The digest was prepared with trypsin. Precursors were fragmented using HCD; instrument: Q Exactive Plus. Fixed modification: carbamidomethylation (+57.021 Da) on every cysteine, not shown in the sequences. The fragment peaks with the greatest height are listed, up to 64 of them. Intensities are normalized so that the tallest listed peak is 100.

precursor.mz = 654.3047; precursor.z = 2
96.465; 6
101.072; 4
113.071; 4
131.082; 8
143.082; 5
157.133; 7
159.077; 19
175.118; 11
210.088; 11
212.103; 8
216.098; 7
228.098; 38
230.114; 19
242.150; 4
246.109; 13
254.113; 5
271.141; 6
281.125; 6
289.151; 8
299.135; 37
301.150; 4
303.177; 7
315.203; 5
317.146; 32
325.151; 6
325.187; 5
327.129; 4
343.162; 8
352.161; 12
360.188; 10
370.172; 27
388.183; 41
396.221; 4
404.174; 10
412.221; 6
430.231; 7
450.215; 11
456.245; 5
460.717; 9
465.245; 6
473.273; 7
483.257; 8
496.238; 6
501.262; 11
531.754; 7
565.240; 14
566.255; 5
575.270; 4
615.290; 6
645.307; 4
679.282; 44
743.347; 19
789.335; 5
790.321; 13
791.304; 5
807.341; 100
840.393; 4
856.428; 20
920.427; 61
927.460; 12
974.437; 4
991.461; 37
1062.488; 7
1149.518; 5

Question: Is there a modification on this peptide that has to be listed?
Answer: Yes, it bears oxidation on M10.

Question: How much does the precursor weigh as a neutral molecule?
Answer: Neutral mass: 1306.595 Da; formula: (m/z − 1.00728) × 2.

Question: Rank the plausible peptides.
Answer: ASSAAIQNDM(+15.99)QR [99%]

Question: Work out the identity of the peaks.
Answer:
101.072	imm Q
131.082	a2
143.082	int(AA)
159.077	b2
175.118	y1
212.103	int(SAA-H2O)
228.098	b3-H2O
230.114	int(SAA)
242.150	int(IQ)
246.109	b3
289.151	a4
299.135	b4-H2O
303.177	y2
317.146	b4
360.188	a5
370.172	b5-H2O
388.183	b5
404.174	y6 2+
450.215	y3
460.717	y7 2+
473.273	a6
483.257	b6-H2O
496.238	y8 2+
501.262	b6
531.754	y9 2+
565.240	y4
575.270	y10 2+
679.282	y5
743.347	y6-CH4SO
789.335	y6-H2O
790.321	y6-NH3
807.341	y6
840.393	b9-H2O
856.428	y7-CH4SO
920.427	y7
927.460	y8-CH4SO
974.437	y8-NH3
991.461	y8